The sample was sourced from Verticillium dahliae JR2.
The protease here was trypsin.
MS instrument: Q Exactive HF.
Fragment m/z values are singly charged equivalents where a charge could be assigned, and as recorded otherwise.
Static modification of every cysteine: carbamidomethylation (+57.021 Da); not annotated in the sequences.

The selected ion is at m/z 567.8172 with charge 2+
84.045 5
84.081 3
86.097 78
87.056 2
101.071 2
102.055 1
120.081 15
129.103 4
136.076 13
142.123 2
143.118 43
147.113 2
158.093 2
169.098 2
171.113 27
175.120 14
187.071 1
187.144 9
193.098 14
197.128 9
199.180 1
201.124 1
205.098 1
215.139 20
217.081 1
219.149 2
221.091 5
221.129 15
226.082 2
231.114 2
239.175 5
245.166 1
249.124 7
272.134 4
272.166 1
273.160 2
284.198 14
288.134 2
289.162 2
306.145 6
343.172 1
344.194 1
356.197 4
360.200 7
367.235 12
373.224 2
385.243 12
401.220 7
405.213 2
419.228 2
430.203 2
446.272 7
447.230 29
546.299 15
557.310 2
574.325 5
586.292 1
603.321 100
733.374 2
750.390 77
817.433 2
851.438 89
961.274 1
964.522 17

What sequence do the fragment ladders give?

The precursor has m/z 567.8172 and charge 2+, which gives a neutral mass of 1133.620 Da.

Here is the y series, read from the C-terminus and starting from water plus a proton (19.018):
y1 175.120: +156.102 = R
y2 289.162: +114.042 = N
y3 360.200: +71.038 = A
y4 447.230: +87.030 = S
y5 546.299: +99.069 = V
y6 603.321: +57.022 = G
y7 750.390: +147.069 = F
y8 851.438: +101.048 = T
y9 964.522: +113.084 = L/I
From the final y ion to the whole peptide (MH+): 170.11 = possibly A + V, or G + L/I (order not shown)

b ladder (N-terminus first), start = proton (1.007):
b2 171.113: +170.106 = possibly A + V, or G + L/I (order not shown)
b3 284.198: +113.085 = L/I
b4 385.243: +101.045 = T

Reading, N- to C-terminus: <170.106>LTFGVSANR (unresolved stretches are given as masses). Leu and Ile weigh the same, so both are written L.

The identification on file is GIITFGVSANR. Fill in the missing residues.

The gap of 170.106 is GI, calculated 170.106.
The peptide's calculated mass is 1133.619 Da.

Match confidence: firm, 99%
Ion assignments:
mz,ion
175.120,y1
289.162,y2
360.200,y3
447.230,y4
546.299,y5
603.321,y6
750.390,y7
851.438,y8
964.522,y9
171.113,b2
284.198,b3
385.243,b4
158.093,y1-NH3
272.134,y2-NH3
343.172,y3-NH3
430.203,y4-NH3
586.292,y6-NH3
367.235,b4-H2O
143.118,a2
187.144,internal IT-CO
197.128,internal IT-H2O
205.098,internal FG
215.139,internal IT
221.129,internal TF-CO
231.114,internal TF-H2O
249.124,internal TF
288.134,internal TFG-H2O
306.145,internal TFG
405.213,internal TFGV
419.228,internal ITFG
86.097,imm(L/I)
87.056,imm(N)
120.081,imm(F)